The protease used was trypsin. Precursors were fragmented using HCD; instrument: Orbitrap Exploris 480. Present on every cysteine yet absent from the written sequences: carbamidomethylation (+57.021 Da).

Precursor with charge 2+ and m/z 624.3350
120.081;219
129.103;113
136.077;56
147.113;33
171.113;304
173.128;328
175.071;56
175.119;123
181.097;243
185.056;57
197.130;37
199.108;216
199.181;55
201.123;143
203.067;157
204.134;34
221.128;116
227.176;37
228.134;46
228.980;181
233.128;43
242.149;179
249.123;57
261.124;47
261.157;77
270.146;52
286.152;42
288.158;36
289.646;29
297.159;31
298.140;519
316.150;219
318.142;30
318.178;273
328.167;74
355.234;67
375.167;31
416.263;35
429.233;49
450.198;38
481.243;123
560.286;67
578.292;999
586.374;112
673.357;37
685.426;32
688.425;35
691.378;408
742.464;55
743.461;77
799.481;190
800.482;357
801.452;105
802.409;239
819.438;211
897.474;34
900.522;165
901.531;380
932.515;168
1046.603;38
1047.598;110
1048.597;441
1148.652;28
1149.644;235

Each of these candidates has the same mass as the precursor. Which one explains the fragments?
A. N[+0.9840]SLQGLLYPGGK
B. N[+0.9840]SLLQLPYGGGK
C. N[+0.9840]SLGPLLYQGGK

Best fit: B

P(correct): 99%
Fragment annotation: 147.113 [y1+] | 204.134 [y2+] | 261.157 [y3+] | 318.178 [y4+] | 481.243 [y5+] | 578.292 [y6+] | 289.646 [y6++] | 691.378 [y7+] | 819.438 [y8+] | 932.515 [y9+] | 203.067 [b2+] | 316.150 [b3+] | 429.233 [b4+] | 129.103 [y1-H2O+] | 802.409 [y8-NH3+] | 185.056 [b2-H2O+] | 298.140 [b3-H2O+] | 175.071 [a2+] | 288.158 [a3+] | 173.128 [int SL-CO] | 199.181 [int LL-CO] | 201.123 [int SL] | 227.176 [int LL] | 233.128 [int PY-CO] | 242.149 [int LQ] | 261.124 [int PY] | 355.234 [int LLQ] | 375.167 [int PYGG] | 136.077 [imm(Y)]